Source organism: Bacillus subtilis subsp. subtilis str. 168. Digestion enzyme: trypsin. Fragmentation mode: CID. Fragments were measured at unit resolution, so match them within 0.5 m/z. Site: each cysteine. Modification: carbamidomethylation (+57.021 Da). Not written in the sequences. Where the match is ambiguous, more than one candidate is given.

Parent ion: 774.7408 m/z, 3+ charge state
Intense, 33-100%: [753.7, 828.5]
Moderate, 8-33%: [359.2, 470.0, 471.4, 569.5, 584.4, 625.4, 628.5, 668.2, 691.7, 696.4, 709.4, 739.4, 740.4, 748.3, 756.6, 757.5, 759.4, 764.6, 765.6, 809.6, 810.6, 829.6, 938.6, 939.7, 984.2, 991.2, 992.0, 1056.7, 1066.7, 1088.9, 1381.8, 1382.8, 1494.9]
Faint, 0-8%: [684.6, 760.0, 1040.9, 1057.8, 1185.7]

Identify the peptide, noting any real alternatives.
NLRLQALEQAEDLPM(ox)PKPDK
Confidence in the match: 99%

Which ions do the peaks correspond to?
828.5 (y7), 809.6 (b7), 748.3 (b13^2+ or y13-18^2+), 938.6 (b8), 471.4 (y8^2+), 584.4 (y5), 691.7 (b12^2+), 829.6 (y7 13C), 1088.9 (b19^2+), 569.5 (b10^2+), 1056.7 (y9), 625.4 (b5), 696.4 (b6), 1494.9 (b13), 1066.7 (b9), 1381.8 (b12), 810.6 (b7 13C), 359.2 (y3), 939.7 (b8 13C), 470.0 (b8^2+), 1382.8 (b12 13C), 1185.7 (y10), 1057.8 (y9 13C)

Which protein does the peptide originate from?
Iron-sulfur cluster assembly protein SufD (sufD, O32165), residues 29 to 48.